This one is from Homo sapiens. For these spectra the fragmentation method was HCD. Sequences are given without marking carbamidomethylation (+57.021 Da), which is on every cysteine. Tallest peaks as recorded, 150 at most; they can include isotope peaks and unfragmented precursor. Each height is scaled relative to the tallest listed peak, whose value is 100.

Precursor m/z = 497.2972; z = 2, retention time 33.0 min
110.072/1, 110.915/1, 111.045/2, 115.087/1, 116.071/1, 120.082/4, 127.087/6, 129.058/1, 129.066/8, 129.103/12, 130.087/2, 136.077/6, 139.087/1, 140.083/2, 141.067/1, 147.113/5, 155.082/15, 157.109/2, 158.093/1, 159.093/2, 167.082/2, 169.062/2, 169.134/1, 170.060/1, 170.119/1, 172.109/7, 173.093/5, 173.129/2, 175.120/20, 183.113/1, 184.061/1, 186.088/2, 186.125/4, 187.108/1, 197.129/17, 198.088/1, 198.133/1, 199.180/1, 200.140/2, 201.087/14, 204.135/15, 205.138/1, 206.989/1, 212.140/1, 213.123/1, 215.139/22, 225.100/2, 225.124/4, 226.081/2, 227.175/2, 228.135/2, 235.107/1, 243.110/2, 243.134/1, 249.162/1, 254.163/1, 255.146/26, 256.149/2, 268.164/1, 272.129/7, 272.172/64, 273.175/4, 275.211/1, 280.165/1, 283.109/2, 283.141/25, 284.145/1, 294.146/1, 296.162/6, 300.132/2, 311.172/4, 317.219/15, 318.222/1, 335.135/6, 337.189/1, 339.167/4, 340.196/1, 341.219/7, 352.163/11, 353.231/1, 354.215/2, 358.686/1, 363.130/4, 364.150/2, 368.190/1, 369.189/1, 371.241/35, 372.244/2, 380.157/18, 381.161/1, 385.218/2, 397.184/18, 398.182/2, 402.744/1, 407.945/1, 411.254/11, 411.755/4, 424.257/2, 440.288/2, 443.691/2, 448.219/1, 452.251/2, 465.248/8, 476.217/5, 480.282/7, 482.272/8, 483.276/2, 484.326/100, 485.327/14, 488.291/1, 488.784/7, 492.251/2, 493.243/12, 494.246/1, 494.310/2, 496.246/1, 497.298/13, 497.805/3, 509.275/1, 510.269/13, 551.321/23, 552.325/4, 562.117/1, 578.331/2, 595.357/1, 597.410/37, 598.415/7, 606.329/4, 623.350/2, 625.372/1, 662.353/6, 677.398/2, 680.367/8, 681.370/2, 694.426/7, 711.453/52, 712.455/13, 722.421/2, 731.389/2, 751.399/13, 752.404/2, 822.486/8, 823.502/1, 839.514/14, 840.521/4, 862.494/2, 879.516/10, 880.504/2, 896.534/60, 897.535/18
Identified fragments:
| m/z | ion |
|---|---|
| 484.326 | y4 |
| 272.172 | y2 |
| 896.534 | y8 |
| 711.453 | y6 |
| 597.410 | y5 |
| 371.241 | y3 |
| 255.146 | a3 |
| 283.141 | b3 |
| 175.120 | y1 |
| 897.535 | y8 iso1 |
| 380.157 | b4-NH3 |
| 397.184 | b4 |
| 197.129 | internal VP |
| 155.082 | b2 |
| 485.327 | y4 iso1 |
| 839.514 | y7 |
| 497.298 | p 2+ |
| 510.269 | b5 |
| 712.455 | y6 iso1 |
| 493.243 | b5-NH3 |
| 482.272 | a5 |
| 822.486 | y7-NH3 |
| 598.415 | y5 iso1 |
| 694.426 | y6-NH3 |
| 488.784 | p-NH3 2+ |
| 341.219 | internal NIL |
| 127.087 | a2 |
| 273.175 | y2 iso1 |
| 840.521 | y7 iso1 |
| 606.329 | b6-NH3 |
| 186.088 | internal GQ |
| 722.421 | b7 |
| 372.244 | y3 iso1 |
| 300.132 | internal GQN |
| 243.110 | internal QN |
| 623.350 | b6 |
| 354.215 | y3-NH3 |
| 256.149 | a3 iso1 |
| 440.288 | internal NILV |
| 228.135 | internal NI |
| 200.140 | internal NI-CO |
| 227.175 | internal IL |
| 483.276 | a5 iso1 |
| 157.109 | y1-H2O |
| 595.357 | a6 |
| 169.134 | internal VP-CO |
| 369.189 | a4 |
| 488.291 | p-H2O 2+ |
| 494.246 | b5-NH3 iso1 |
| 254.163 | y2-H2O |
| 381.161 | b4-NH3 iso1 |
| 284.145 | b3 iso1 |
| 198.133 | internal VP iso1 |
| 199.180 | internal IL-CO |
| 353.231 | y3-H2O |
| 158.093 | y1-NH3 |
ID: PGQNILVPR - very strong, 99%
PTMs: none
Theoretical neutral mass: 992.5767 Da
Error: +3.2 ppm
Share of listed intensity explained: 66%
Backbone bonds with an ion: 8 of 8
Taxon: Homo sapiens
Neutral mass: 992.580 Da